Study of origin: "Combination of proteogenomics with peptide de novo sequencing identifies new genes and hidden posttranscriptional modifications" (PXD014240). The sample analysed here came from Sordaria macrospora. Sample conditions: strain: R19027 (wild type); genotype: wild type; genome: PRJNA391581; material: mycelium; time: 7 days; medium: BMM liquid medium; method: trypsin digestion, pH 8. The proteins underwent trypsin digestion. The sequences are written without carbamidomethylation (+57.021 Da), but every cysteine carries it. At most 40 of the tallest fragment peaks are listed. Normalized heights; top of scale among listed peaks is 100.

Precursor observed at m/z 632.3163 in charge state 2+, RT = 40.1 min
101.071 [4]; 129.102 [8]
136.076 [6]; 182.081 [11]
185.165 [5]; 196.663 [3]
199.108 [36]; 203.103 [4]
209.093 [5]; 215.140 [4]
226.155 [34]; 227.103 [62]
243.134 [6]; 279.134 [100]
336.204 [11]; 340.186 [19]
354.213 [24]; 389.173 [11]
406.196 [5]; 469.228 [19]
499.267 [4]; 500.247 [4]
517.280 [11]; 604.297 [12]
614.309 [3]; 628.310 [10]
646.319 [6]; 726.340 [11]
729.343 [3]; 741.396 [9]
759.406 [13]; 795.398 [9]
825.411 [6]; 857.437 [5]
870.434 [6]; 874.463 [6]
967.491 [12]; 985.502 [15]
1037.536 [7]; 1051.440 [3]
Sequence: PELEYPKQPY 99%
PTMs: none
Molecular formula: C60H86N12O18
Precursor mass error: -0.2 ppm
Cleavages seen: 7 of 9
Protein: Flavin-nucleotide-binding protein (SMACR_03861, A0A8S8ZK57)
Termini: one end was not made by the enzyme
Residues the ladder does not order: P1-E2, Y5-P6
Assignments: 182.081 is y1; 279.134 is y2; 795.398 is y6; 1037.536 is y8; 227.103 is b2; 340.186 is b3; 469.228 is b4; 729.343 is b6; 857.437 is b7; 985.502 is b8; 517.280 is y4-H2O; 209.093 is b2-H2O; 967.491 is b8-H2O; 199.108 is a2; 215.140 is int(EL-CO); 226.155 is int(PK); 243.134 is int(EL); 354.213 is int(PKQ); 406.196 is int(LEY); 101.071 is immonium Q; 136.076 is immonium Y